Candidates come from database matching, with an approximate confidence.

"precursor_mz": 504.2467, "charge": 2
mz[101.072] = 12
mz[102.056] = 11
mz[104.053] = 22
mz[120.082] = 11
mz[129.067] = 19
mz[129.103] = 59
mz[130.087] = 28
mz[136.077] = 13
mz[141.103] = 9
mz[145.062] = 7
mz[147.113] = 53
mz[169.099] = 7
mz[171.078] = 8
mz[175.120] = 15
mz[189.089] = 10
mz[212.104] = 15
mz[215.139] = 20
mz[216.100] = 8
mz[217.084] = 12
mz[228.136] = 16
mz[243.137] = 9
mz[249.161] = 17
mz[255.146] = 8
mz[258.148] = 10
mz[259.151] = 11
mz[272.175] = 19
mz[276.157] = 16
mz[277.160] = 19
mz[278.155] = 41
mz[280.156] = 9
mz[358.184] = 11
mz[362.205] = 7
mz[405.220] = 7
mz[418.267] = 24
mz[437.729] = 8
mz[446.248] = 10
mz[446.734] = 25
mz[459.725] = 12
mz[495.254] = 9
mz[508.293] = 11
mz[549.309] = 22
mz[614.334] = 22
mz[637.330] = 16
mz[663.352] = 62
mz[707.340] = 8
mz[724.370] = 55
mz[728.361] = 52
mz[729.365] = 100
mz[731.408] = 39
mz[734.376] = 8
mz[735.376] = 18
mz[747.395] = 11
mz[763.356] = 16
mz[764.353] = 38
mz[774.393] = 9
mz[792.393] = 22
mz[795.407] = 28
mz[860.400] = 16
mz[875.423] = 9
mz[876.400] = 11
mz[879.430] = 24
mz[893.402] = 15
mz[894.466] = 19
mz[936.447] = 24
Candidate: AGSENMSALK 99%
Modifications: none
Matched intensity: 32%
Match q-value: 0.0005
Source protein: Fumarate hydratase (DEACI_0125, A0A8S0W653)
Observed mass: 1006.479 Da
Residues whose order the peaks leave open: S7-L9
Explained peaks: 101.072 a2, 102.056 E immonium, 104.053 M immonium, 129.067 b2, 129.103 y1-H2O, 130.087 y1-NH3, 147.113 y1, 216.100 b3, 418.267 y4, 459.725 y9-H2O²⁺, 549.309 y5, 663.352 y6, 774.393 y7-H2O, 792.393 y7, 879.430 y8, 936.447 y9

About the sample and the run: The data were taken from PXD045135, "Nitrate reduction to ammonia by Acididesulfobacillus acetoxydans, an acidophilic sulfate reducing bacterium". The sample under study is from Acididesulfobacillus acetoxydans. Conditions of this sample: strain: DSM 29876; material: cells; medium: anoxic basal medium with glycerol and yeast extract; time: mid-exponential phase; treatment: nitrate as electron acceptor (20 mM nitrate). Protein cleavage by trypsin. Instrument: Orbitrap Exploris 480 (fragmentation by HCD).